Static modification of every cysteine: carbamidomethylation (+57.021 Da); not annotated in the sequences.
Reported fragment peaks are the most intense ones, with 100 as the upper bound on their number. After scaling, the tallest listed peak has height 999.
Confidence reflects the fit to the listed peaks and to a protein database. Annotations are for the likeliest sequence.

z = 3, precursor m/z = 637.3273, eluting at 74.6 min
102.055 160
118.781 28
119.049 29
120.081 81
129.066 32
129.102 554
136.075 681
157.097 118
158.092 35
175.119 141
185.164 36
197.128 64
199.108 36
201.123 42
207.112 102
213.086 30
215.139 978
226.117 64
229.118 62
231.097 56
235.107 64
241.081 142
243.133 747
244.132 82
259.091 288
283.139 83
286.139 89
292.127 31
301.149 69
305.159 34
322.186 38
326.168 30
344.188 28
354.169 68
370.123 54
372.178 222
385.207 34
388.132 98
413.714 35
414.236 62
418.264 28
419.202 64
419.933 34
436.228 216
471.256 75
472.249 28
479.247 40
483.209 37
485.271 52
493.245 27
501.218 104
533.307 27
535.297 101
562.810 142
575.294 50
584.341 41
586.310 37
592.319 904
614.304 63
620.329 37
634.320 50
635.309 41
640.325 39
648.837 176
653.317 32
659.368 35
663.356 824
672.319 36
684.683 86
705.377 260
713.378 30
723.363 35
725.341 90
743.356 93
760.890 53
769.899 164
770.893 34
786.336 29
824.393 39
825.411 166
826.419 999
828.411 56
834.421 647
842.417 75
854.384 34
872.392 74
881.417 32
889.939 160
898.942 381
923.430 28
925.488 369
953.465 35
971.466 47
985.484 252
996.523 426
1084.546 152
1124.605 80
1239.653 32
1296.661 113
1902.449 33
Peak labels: y1 +R 175.119, y2 +F 322.186, y3 +N 436.228, y4 +V 535.297, y5 +G 592.319, y6 +A 663.356, y7 +Y 826.419, y7(2+) 413.714, y8 +V 925.488, y9 +A 996.523, y10 +K 1124.605, y10(2+) 562.810, y11 +D 1239.653, y11(2+) 620.329, y12 +G 1296.661, y12(2+) 648.837, y13(2+) +L 705.377, y14(2+) +E 769.899, y15(2+) +E 834.421, y16(2+) +E 898.942, b2 +IE 243.133, b3 +E 372.178, b4 +E 501.218, b5 +L 614.304, b9 985.484, b9(2+) 493.245, b10 +V 1084.546, y1-NH3 158.092, y2-NH3 305.159, y3-NH3 419.202, y5-NH3 575.294, y12-NH3(2+) 640.325, y14-H2O(2+) 760.890, y15-H2O(2+) 825.411, y16-H2O(2+) 889.939, b3-H2O 354.169, b4-H2O 483.209, b6-H2O 653.317, a2 215.139, a5 586.310, int(AG) 129.066, int(GV-CO) 129.102, int(GV) 157.097, int(YA-CO) 207.112, int(EE-CO) 231.097, int(YA) 235.107, int(EE-H2O) 241.081, int(EE) 259.091, int(LGD) 286.139, int(YAG) 292.127, int(GDK) 301.149, int(EEE-H2O) 370.123, int(EEE) 388.132, int(LGDK) 414.236, immonium E 102.055, immonium F 120.081, immonium Y 136.075
Sequences that fit:
1. IEEELGDKAVYAGVNFR | confident
Elemental formula: C85H132N22O28 | Calculated monoisotopic mass: 1908.9581 Da | Share of listed intensity explained: 86% | Bonds covered: 16 of 16 | From protein: phosphopyruvate hydratase (AXG93_1783s1050, A0A176VF03) | Location: 602-618 | Protein's organism: Marchantia polymorpha | Measured neutral mass: 1908.960 Da | Order not shown by the fragments: none

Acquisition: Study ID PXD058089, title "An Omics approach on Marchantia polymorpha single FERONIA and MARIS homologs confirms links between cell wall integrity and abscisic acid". The sample was sourced from Marchantia polymorpha. The proteins underwent trypsin digestion. Acquisition: HCD on Q Exactive Plus.